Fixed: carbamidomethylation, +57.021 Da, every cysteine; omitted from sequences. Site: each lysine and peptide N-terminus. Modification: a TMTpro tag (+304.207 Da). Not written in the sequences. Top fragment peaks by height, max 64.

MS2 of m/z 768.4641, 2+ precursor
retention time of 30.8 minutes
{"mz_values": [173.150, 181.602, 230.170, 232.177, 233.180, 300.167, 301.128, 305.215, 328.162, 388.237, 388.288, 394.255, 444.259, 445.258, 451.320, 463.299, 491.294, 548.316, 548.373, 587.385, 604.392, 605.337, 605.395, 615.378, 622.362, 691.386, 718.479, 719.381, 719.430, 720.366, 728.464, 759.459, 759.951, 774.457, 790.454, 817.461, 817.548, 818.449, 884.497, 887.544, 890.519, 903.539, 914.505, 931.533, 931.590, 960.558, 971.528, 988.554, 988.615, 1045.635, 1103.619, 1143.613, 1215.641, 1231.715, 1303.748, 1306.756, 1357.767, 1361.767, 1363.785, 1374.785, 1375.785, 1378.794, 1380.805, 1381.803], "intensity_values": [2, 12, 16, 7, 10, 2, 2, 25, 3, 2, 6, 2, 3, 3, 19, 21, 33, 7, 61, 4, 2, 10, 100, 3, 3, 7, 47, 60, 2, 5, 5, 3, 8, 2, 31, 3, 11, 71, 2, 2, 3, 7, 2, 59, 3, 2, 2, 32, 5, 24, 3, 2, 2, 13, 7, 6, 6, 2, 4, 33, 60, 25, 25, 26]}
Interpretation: WGGNVLGPK, 99%
Modified residues: only the fixed ones; Molecular formula: C59[13C]14H116N14[15N]4O17; Monoisotopic mass: 1534.9117 Da; Matched intensity: 68%; Measured neutral mass: 1534.914 Da; Specificity: one end was not made by the enzyme; Order not fixed by the main ion series: none
Marked peaks: [(305.22, "intact tag"), (328.16, "int(GGNV)"), (451.32, "y1"), (463.30, "a1"), (491.29, "b1"), (548.32, "b2"), (548.37, "y2"), (587.39, "y3-18"), (605.34, "b3"), (605.40, "y3"), (691.39, "a4"), (718.48, "y4"), (719.38, "b4"), (759.46, "precursor-18^2"), (759.95, "precursor-17^2"), (790.45, "a5"), (817.55, "y5"), (818.45, "b5"), (903.54, "a6"), (914.51, "b6-17"), (931.53, "b6"), (931.59, "y6"), (960.56, "a7"), (971.53, "b7-17"), (988.55, "b7"), (988.62, "y7"), (1045.64, "y8")]

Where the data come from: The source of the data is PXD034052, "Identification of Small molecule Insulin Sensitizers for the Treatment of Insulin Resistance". The sample under study is from Mus musculus. Sample details: multiplex: pooled TMTpro-16plex channels of mixed experimental conditions. Proteolysis was carried out with trypsin. Fragmentation by HCD; spectra measured on Orbitrap Eclipse.